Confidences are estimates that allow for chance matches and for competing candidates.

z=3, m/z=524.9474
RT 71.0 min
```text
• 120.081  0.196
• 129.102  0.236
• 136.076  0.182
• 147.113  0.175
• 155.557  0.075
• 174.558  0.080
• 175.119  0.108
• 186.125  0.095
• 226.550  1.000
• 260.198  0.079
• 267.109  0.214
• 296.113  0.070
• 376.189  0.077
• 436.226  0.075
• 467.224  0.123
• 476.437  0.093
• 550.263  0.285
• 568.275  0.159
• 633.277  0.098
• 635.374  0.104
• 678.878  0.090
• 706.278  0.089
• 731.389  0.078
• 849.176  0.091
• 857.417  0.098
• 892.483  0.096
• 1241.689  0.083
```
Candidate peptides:
1. HESLTIEQFDLLK, 99%
Formula: C71H113N17O23 | Monoisotopic mass: 1571.8195 Da | Error: +0.5 ppm | Explained intensity: 42% | Bond coverage: 7 of 12 | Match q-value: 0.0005
Labelled peaks: 550.263 is b5-H2O | 129.102 is y1-H2O | 267.109 is b2 | 120.081 is immonium F | 147.113 is y1 | 568.275 is b5 | 467.224 is b4 | 635.374 is y5 | 892.483 is y7 | 260.198 is y2 | 376.189 is int(FDL)

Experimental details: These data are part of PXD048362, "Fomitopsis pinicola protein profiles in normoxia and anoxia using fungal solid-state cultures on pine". Taxonomy: Fomitopsis pinicola. Protein digestion was performed with trypsin. For these measurements the instrument was Orbitrap Exploris 480.